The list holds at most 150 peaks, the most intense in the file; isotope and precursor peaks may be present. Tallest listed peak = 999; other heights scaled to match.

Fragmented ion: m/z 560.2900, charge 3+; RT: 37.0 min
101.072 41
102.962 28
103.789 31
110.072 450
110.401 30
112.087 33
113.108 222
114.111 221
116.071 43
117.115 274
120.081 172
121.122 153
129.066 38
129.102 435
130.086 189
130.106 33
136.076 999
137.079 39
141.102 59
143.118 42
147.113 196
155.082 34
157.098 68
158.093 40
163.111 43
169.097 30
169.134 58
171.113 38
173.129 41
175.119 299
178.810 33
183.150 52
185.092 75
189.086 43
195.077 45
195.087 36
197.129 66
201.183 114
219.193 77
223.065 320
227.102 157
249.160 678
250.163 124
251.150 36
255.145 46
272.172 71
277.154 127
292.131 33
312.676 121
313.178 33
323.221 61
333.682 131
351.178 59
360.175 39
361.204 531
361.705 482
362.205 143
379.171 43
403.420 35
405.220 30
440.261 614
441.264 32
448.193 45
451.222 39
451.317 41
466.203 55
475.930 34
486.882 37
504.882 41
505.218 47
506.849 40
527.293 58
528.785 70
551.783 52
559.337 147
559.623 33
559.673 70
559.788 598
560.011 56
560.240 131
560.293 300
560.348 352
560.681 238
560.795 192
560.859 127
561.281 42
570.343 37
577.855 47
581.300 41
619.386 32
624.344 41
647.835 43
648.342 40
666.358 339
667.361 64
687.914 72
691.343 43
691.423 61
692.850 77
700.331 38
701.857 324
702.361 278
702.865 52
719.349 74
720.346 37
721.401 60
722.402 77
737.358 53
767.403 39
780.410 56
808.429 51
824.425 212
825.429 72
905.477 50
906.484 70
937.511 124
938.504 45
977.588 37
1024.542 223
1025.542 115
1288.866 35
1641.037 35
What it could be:
1. YIPSGHSLGTPEPAPR (99%)
Chemical formula: C75H115N21O23
Monoisotopic mass: 1677.8475 Da
Error: +0.4 ppm
Matched intensity: 44%
From protein: Tensin-1 (TNS1, Q9HBL0)
Position in protein: 891-906
Order not fixed by the main ion series: Y1-I2, P3-G5, P11-E12, P13-A14
Labelled peaks:
110.07	immonium H
112.09	immonium R-NH3
136.08	immonium Y
137.08	immonium Y M+1
141.10	int(PA-CO)
143.12	int(LG-CO)
157.10	int(PS-CO)
158.09	y1-NH3
169.10	int(PA)
171.11	int(LG)
175.12	y1
185.09	int(PS)
195.09	int(GH)
227.10	int(PE)
249.16	a2
250.16	a2 M+1
255.15	y2-NH3
272.17	y2
277.15	b2
333.68	y6^2
379.17	int(PSGH)
440.26	y4
441.26	y4 M+1
466.20	int(PSGHS)
560.29	prec^3
581.30	y11^2
666.36	y6
667.36	y6 M+1
692.85	y14-H2O^2
701.86	y14^2
702.36	y14^2 M+1
702.87	y14^2 M+2
767.40	y7
824.43	y8
825.43	y8 M+1
937.51	y9
1024.54	y10
1025.54	y10 M+1

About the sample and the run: Taxon: Homo sapiens. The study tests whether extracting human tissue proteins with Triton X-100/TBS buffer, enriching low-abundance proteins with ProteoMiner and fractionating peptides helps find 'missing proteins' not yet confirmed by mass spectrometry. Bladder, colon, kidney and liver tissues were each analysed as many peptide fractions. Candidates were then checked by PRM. The sample: material: kidney tissue; method: LC-MS/MS, Q Exactive HF. Ions fragmented via HCD.